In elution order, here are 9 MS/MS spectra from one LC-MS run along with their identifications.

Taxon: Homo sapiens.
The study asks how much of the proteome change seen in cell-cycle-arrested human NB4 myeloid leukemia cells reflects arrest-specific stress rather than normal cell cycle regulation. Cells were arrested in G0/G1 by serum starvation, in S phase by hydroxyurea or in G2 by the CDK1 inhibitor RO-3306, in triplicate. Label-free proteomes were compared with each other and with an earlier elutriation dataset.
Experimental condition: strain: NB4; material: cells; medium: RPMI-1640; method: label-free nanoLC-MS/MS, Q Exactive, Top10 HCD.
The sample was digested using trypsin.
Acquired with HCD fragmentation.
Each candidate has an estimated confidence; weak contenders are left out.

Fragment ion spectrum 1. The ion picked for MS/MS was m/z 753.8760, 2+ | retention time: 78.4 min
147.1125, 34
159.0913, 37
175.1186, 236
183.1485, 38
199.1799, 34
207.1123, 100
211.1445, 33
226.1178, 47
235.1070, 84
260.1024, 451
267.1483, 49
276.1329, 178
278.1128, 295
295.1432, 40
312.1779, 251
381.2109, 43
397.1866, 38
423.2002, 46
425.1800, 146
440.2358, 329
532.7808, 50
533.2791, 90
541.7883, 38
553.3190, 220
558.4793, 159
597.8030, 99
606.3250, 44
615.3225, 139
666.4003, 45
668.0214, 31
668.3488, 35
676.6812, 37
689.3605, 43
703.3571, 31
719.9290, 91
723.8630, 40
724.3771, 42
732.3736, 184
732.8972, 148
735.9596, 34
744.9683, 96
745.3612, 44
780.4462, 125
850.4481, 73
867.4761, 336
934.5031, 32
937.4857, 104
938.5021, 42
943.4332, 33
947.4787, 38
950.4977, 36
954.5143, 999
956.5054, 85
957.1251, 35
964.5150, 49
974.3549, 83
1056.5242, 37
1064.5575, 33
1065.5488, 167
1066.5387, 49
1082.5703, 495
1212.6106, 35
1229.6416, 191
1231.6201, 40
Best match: [+43.0058]-SFFQSSNLIQHR, probability 99%
Formula: C66H99N21O20
Calculated monoisotopic mass: 1505.7375 Da
Precursor mass error: -0.1 ppm
Bonds covered: 10 of 11
Neutral mass: 1505.737 Da
Labelled peaks: y1 175.1186 | y2 312.1779 | y3 440.2358 | y4 553.3190 | y5 666.4003 | y6 780.4462 | y7 867.4761 | y8 954.5143 | y9 1082.5703 | y9^2+ 541.7883 | y10 1229.6416 | y10^2+ 615.3225 | b2 278.1128 | b3 425.1800 | y7-NH3 850.4481 | y8-NH3 937.4857 | y9-H2O 1064.5575 | y9-NH3 1065.5488 | y9-H2O^2+ 532.7808 | y9-NH3^2+ 533.2791 | y10-NH3 1212.6106 | b2-H2O 260.1024 | a3 397.1866 | p-NH3^2+ 745.3612 | int(FF-CO) 267.1483 | int(FQ) 276.1329 | int(FF) 295.1432 | int(FFQ) 423.2002

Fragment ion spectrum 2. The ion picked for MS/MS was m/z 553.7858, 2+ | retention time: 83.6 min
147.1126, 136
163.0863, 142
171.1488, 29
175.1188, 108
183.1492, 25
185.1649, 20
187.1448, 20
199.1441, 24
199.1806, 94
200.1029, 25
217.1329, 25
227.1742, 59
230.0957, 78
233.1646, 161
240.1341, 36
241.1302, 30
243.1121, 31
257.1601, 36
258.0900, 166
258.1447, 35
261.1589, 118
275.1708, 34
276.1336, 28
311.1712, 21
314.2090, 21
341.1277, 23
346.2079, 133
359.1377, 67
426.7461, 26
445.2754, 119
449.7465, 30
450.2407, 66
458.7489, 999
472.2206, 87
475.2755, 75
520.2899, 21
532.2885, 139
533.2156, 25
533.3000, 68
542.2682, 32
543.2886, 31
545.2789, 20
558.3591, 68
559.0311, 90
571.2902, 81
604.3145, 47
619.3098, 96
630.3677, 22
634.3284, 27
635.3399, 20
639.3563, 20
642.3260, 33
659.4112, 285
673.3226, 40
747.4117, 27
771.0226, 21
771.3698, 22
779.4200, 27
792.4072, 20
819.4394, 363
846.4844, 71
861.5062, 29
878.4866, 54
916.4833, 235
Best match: [+43.0058]-FPC[+57.0215]TLVAQK, probability 99%
Formula: C49H79N13O14S
Calculated monoisotopic mass: 1105.5590 Da
Precursor mass error: -1.8 ppm
Bonds covered: 8 of 8
Neutral mass: 1105.557 Da
Labelled peaks: y1 147.1126 | y2 275.1708 | y3 346.2079 | y4 445.2754 | y5 558.3591 | y6 659.4112 | y7 819.4394 | y8 916.4833 | y8^2+ 458.7489 | y2-H2O 257.1601 | y2-NH3 258.1447 | y8-H2O^2+ 449.7465 | y8-NH3^2+ 450.2407 | a1 163.0863 | p-NH3^2+ 545.2789 | int(AQ) 200.1029 | int(PC[+57.0215]-CO) 230.0957 | int(PC[+57.0215]) 258.0900 | int(TLV) 314.2090 | int(PC[+57.0215]T-H2O) 341.1277 | int(PC[+57.0215]T) 359.1377 | int(PC[+57.0215]TL) 472.2206 | int(PC[+57.0215]TLV) 571.2902 | int(PC[+57.0215]TLVA) 642.3260

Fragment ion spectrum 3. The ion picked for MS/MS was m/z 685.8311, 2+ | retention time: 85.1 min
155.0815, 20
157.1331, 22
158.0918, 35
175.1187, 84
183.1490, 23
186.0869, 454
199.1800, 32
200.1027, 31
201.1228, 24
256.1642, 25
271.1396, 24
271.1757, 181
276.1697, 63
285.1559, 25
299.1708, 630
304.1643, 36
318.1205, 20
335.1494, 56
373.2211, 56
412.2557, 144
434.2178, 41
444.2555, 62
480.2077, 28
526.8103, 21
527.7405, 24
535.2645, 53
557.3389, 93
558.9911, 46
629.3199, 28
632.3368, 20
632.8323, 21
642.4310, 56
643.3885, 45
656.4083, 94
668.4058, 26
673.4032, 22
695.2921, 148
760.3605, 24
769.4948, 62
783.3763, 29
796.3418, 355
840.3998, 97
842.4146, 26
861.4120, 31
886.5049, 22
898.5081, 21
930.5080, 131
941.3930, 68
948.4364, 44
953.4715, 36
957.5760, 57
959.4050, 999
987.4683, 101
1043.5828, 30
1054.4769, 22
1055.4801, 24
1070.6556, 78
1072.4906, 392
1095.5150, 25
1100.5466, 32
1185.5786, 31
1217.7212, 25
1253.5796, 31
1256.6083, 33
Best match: [+43.0058]-AALIYTC[+57.0215]TVC[+57.0215]R, probability 99%
Formula: C57H95N17O18S2
Calculated monoisotopic mass: 1369.6482 Da
Precursor mass error: -0.4 ppm
Bonds covered: 10 of 10
Neutral mass: 1369.648 Da
Labelled peaks: y1 175.1187 | y2 335.1494 | y3 434.2178 | y4 535.2645 | y5 695.2921 | y6 796.3418 | y7 959.4050 | y7^2+ 480.2077 | y8 1072.4906 | y9 1185.5786 | y10 1256.6083 | b2 186.0869 | b3 299.1708 | b4 412.2557 | y2-NH3 318.1205 | y7-H2O 941.3930 | y8-H2O 1054.4769 | y8-H2O^2+ 527.7405 | a2 158.0918 | a3 271.1757 | int(TV) 201.1228 | y8-H2O isotope 1055.4801

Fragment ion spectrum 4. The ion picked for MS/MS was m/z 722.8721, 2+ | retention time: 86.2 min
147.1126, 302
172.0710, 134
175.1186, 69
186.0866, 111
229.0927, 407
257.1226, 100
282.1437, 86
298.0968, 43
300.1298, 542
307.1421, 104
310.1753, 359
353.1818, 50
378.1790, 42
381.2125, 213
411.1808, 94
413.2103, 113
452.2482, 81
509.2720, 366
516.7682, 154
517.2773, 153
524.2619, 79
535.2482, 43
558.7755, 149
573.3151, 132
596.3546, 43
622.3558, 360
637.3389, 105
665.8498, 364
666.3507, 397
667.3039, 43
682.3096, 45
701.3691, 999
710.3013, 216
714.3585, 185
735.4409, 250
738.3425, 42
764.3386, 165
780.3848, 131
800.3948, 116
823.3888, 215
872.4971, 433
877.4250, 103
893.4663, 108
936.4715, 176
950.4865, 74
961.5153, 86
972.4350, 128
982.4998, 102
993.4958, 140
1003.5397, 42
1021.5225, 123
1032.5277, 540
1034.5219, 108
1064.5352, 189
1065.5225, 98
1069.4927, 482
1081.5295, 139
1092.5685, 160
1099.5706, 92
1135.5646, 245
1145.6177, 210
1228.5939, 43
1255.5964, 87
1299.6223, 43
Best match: [+43.0058]-AGGALC[+57.0215]HILGAAYK, probability 99%
Formula: C63H101N19O18S
Calculated monoisotopic mass: 1443.7293 Da
Precursor mass error: +0.3 ppm
Bonds covered: 13 of 13
Neutral mass: 1443.730 Da
Labelled peaks: y1 147.1126 | y2 310.1753 | y3 381.2125 | y4 452.2482 | y5 509.2720 | y6 622.3558 | y7 735.4409 | y8 872.4971 | y9 1032.5277 | y9^2+ 516.7682 | y10 1145.6177 | y10^2+ 573.3151 | y12^2+ 637.3389 | y13^2+ 665.8498 | b2 172.0710 | b3 229.0927 | b4 300.1298 | b5 413.2103 | b7 710.3013 | b8 823.3888 | b9 936.4715 | b10 993.4958 | b11 1064.5352 | b12 1135.5646 | a7 682.3096 | p-NH3^2+ 714.3585 | int(GGA) 186.0866 | int(C[+57.0215]H) 298.0968 | int(LC[+57.0215]H) 411.1808 | int(LC[+57.0215]HI) 524.2619 | y13^2+ isotope 666.3507

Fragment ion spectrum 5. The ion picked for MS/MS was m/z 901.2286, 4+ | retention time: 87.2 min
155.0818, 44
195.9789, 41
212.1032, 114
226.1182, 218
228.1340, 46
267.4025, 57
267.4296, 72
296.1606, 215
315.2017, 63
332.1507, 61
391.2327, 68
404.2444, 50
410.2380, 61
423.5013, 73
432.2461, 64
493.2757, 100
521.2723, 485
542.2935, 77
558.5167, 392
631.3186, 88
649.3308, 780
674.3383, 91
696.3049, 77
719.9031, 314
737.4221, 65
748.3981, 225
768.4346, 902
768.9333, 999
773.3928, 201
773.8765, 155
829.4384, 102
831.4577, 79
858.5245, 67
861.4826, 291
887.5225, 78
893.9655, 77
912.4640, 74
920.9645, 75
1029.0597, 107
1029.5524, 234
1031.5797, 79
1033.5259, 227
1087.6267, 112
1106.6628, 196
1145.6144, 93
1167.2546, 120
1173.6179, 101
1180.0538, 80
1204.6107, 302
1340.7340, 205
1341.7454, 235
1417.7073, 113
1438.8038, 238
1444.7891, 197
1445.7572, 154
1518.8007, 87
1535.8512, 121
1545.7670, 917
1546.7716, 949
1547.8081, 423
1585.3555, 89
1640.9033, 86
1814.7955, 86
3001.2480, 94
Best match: LGSDFGSSRPAASLAQPPTPQPPPVNGILVPNGFSK with an M+1 precursor, probability 90%
Formula: C162H254N44O49
Calculated monoisotopic mass: 3599.8736 Da
Bonds covered: 11 of 35
Neutral mass: 3600.885 Da (M+1 peak)
Labelled peaks: y6 649.3308 | y7 748.3981 | y8 861.4826 | y10 1031.5797 | y11 1145.6144 | y13 1341.7454 | y14 1438.8038 | y14^2+ 719.9031 | y15 1535.8512 | y15^2+ 768.4346 | b15 1417.7073 | b16 1545.7670 | b16^2+ 773.3928 | b19^2+ 920.9645 | b21^2+ 1033.5259 | y6-H2O 631.3186 | b19-NH3^2+ 912.4640 | int(PPT) 296.1606 | int(PPPV) 391.2327 | int(LAQP) 410.2380 | int(PPTPQ) 521.2723 | y15^2+ isotope 768.9333 | b16 isotope 1546.7716

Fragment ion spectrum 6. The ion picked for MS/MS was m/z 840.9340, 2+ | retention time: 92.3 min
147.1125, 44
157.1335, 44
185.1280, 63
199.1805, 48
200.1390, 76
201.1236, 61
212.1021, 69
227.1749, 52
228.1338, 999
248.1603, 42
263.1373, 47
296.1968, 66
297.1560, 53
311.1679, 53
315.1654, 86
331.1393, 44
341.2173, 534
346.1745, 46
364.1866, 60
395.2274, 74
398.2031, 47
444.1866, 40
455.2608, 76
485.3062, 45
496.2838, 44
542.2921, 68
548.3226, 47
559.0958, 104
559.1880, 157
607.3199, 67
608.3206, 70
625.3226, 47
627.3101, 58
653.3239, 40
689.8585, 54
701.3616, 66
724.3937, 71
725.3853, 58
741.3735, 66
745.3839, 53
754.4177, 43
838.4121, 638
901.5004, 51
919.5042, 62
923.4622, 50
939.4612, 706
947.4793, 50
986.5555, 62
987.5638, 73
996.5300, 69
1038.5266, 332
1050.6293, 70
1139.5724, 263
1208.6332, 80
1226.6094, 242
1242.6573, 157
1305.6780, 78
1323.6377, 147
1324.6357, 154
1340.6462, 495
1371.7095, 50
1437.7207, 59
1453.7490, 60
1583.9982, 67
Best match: [+43.0058]-AIINSTVTPNMTFTK, probability 99%
Formula: C73H121N19O24S
Calculated monoisotopic mass: 1679.8553 Da
Precursor mass error: -1.1 ppm
Bonds covered: 11 of 14
Neutral mass: 1679.853 Da
Labelled peaks: y1 147.1125 | y2 248.1603 | y3 395.2274 | y5 627.3101 | y7 838.4121 | y8 939.4612 | y9 1038.5266 | y10 1139.5724 | y11 1226.6094 | y12 1340.6462 | y13 1453.7490 | b2 228.1338 | b3 341.2173 | b4 455.2608 | b5 542.2921 | y12-NH3 1323.6377 | b6-H2O 625.3226 | b7-H2O 724.3937 | b7-NH3 725.3853 | a2 200.1390 | int(II-CO) 199.1805 | int(TV) 201.1236 | int(PN) 212.1021 | int(II) 227.1749 | int(INS-H2O) 297.1560 | int(INS) 315.1654 | y12-NH3 isotope 1324.6357

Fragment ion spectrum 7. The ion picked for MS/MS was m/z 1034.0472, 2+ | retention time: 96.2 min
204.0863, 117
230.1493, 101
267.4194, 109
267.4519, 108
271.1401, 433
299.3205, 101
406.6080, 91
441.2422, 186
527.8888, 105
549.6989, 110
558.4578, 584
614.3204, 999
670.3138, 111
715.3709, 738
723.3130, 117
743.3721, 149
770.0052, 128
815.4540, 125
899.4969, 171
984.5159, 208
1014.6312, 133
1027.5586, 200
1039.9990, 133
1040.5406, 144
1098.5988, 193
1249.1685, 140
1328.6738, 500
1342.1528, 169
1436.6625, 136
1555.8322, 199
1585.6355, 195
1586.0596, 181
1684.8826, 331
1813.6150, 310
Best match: [+43.0058]-GLGLGANLTEAQALTPTGPSR, probability 90%
Formula: C87H147N27O31
Calculated monoisotopic mass: 2066.0756 Da
Precursor mass error: +2.0 ppm
Bonds covered: 9 of 20
Neutral mass: 2066.080 Da
Labelled peaks: y6 614.3204 | y7 715.3709 | y9 899.4969 | y10 1027.5586 | y11 1098.5988 | y13 1328.6738 | y15 1555.8322 | b3 271.1401 | b5 441.2422 | b11 1040.5406

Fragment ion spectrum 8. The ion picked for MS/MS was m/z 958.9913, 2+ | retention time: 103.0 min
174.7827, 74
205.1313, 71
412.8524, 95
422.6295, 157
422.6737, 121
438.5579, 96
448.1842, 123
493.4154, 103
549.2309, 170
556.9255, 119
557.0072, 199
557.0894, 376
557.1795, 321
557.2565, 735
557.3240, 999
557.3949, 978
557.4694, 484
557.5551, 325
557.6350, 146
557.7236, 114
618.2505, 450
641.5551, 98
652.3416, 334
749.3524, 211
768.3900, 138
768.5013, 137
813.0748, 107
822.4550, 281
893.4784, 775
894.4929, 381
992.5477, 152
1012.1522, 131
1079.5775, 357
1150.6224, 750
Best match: [+43.0058]-AYSTTSIASVAGLTAAAYR, probability 90%
Formula: C83H133N23O29
Calculated monoisotopic mass: 1915.9640 Da
Precursor mass error: +2.1 ppm
Bonds covered: 6 of 18
Neutral mass: 1915.968 Da
Labelled peaks: y6 652.3416 | y8 822.4550 | y9 893.4784 | y10 992.5477 | y11 1079.5775 | y12 1150.6224 | b4-H2O 448.1842 | b5-H2O 549.2309 | b7-H2O 749.3524

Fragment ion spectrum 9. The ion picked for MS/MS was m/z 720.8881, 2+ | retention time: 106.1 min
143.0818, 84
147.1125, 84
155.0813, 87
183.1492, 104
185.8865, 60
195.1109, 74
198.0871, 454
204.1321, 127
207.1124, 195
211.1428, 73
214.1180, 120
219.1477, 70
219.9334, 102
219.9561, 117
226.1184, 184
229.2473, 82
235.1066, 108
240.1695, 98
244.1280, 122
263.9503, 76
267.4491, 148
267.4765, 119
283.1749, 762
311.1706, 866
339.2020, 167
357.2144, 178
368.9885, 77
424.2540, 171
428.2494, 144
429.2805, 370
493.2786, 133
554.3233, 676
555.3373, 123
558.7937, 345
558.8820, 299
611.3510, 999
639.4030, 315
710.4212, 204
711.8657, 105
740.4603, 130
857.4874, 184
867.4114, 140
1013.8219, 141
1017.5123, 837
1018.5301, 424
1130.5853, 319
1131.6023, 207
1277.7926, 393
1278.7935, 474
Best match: [+43.0058]-GPILC[+57.0215]FVGPPGVGK, probability 99%
Formula: C66H105N17O17S
Calculated monoisotopic mass: 1439.7595 Da
Precursor mass error: +1.5 ppm
Bonds covered: 9 of 13
Neutral mass: 1439.762 Da
Labelled peaks: y1 147.1125 | y2 204.1321 | y6 554.3233 | y7 611.3510 | y8 710.4212 | y9 857.4874 | y10 1017.5123 | y11 1130.5853 | b2 198.0871 | b3 311.1706 | b4 424.2540 | a3 283.1749 | int(GP) 155.0813 | int(PI-CO) 183.1492 | int(PP) 195.1109 | int(PI) 211.1428 | int(GVG) 214.1180